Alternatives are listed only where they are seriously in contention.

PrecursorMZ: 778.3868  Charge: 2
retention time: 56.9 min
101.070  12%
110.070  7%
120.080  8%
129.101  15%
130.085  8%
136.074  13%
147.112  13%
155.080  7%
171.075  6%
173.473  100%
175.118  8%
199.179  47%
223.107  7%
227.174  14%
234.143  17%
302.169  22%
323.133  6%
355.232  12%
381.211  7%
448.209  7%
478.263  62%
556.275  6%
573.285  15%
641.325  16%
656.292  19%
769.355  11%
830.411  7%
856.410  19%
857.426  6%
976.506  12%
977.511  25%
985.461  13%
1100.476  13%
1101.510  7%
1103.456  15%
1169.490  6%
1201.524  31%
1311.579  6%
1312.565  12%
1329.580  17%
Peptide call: LIQTDESQYPFSK
Probability correct: 99%
PTMs: none
Chemical formula: C70H106N16O24
Calculated monoisotopic mass: 1554.7566 Da
Mass error: +1.6 ppm
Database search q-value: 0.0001
Peak annotations:
m/z 101.070: immonium Q
m/z 120.080: immonium F
m/z 129.101: y1-H2O
m/z 130.085: y1-NH3
m/z 136.074: immonium Y
m/z 147.112: y1
m/z 199.179: a2
m/z 227.174: b2
m/z 234.143: y2
m/z 355.232: b3
m/z 381.211: y3
m/z 478.263: y4
m/z 641.325: y5
m/z 656.292: y11-H2O++
m/z 856.410: y7
m/z 985.461: y8
m/z 1100.476: y9
m/z 1201.524: y10
m/z 1311.579: y11-H2O
m/z 1312.565: y11-NH3
m/z 1329.580: y11

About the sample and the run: The sample material stems from Labeo rohita. The sample: material: intestine tissue; treatment: vehicle (PBS injection); time: 48 hours post infection. Peptides were produced with trypsin as the protease. Fragmentation was carried out by HCD, with Orbitrap Fusion as the instrument.